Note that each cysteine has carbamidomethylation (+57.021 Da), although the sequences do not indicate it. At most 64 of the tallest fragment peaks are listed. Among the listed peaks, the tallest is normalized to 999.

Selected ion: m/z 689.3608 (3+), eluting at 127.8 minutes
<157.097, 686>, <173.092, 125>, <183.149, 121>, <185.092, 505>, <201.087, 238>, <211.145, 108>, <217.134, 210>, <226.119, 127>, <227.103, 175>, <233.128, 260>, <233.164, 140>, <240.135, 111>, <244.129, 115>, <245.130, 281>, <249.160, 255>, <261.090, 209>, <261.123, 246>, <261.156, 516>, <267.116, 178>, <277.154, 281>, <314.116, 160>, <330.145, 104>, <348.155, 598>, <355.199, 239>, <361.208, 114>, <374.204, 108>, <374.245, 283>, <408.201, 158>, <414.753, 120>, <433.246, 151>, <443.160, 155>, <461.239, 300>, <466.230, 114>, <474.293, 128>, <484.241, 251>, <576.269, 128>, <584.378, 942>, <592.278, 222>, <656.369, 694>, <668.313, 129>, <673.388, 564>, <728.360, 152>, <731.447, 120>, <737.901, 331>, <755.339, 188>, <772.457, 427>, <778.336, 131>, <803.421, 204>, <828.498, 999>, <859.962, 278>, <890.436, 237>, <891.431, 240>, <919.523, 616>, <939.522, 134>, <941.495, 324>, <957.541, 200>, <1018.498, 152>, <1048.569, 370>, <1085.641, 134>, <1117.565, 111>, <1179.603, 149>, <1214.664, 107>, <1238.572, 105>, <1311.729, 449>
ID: SPYLMYPEKEPFPILNK
Confidence: 99%
Other candidates: none in contention
Modified residues: none | Chemical formula: C99H148N20O26S | Calculated mass: 2065.0594 Da | Precursor mass error: +0.5 ppm | Backbone bonds with an ion: 11 of 16 | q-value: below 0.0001 | From protein: Heterodisulfide reductase subunit B (aq_392, O66713) | Location: 7-23 | Protein's organism: Aquifex aeolicus | Measured neutral mass: 2065.061 Da
Fragment annotation:
157.097 a2
183.149 internal-PI-CO
185.092 b2
211.145 internal-PI
227.103 internal-PE
233.128 internal-PY-CO
244.129 y2-NH3
245.130 internal-LM
249.160 internal-YL-CO
261.123 internal-PY
261.156 y2
277.154 internal-YL
330.145 b3-H2O
348.155 b3
355.199 internal-PEK
374.204 internal-PYL
414.753 y7++
433.246 a4
461.239 b4
484.241 internal-PEKE
584.378 y5
592.278 b5
656.369 y11++
668.313 b11++
728.360 internal-PEKEPF
731.447 y6
737.901 y12++
755.339 b6
803.421 y13++
828.498 y7
859.962 y14++
939.522 y8-H2O
941.495 y15++
957.541 y8
1085.641 y9
1238.572 b10
1311.729 y11
Likely co-fragmented peptide: EAMEFVAQIVDK [z=2] - b2 201.087, y3 361.208, y4 474.293, y6 673.388, y7 772.457, y8 919.523, y9 1048.569, y10 1179.603

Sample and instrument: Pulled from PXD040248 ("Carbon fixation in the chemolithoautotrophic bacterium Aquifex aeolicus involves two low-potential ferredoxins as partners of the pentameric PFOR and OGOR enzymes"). Sample: Aquifex aeolicus. Sample conditions: strain: VF5; material: cells; medium: SME mineral medium with thiosulfate under H2/CO2; time: late exponential phase; extract: total protein extract (5% SDS), S-Trap digestion. Digested with trypsin. Tandem mass spectra were obtained on Q Exactive by means of HCD fragmentation.